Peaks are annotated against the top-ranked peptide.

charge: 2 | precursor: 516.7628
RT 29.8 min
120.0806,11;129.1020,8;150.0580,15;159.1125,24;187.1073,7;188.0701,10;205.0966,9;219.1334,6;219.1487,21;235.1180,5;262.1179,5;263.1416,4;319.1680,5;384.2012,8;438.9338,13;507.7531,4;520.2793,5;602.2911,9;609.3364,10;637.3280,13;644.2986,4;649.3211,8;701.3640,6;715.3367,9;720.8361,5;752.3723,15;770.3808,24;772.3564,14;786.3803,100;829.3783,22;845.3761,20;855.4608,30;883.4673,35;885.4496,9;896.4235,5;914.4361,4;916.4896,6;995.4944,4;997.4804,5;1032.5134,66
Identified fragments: [(150.06, "y1 +M"), (263.14, "y2 +I"), (520.28, "y4 +KE"), (649.32, "y5 +E"), (786.38, "y6 +H"), (885.45, "y7 +V"), (384.20, "b3 +FVH"), (770.38, "b6 +EKE"), (883.47, "b7 +I"), (752.37, "b6-H2O"), (219.15, "a2"), (507.75, "precursor-H2O^2+"), (1032.51, "precursor"), (120.08, "immonium F")]
Peptide call: FVHEKEIM
Chance of being right: 99%
Other contenders: none close
Elemental formula: C47H73N11O13S; Calculated monoisotopic mass: 1031.5110 Da; Explained intensity: 56%; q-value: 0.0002; From protein: Cytoplasmic dynein 1 light intermediate chain 1 (DYNC1LI1, Q9Y6G9); Residues whose order the peaks leave open: K5-E6
Probably co-isolated: REAEGTAGGW (2+), giving y1 205.10, y2 262.12, b6 644.30, b7 715.34, b8 772.36, b9 829.38

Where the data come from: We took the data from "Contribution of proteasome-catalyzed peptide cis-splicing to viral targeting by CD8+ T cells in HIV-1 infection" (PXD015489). Species: Homo sapiens. Conditions of this sample: strain: C8166; material: T cell line cells; treatment: HIV-1 IIIB infection; extract: HLA class I-bound peptides (W6/32 immunoprecipitation). No digest: the peptides were measured without adding a protease. The peptides were measured on Orbitrap Fusion Lumos.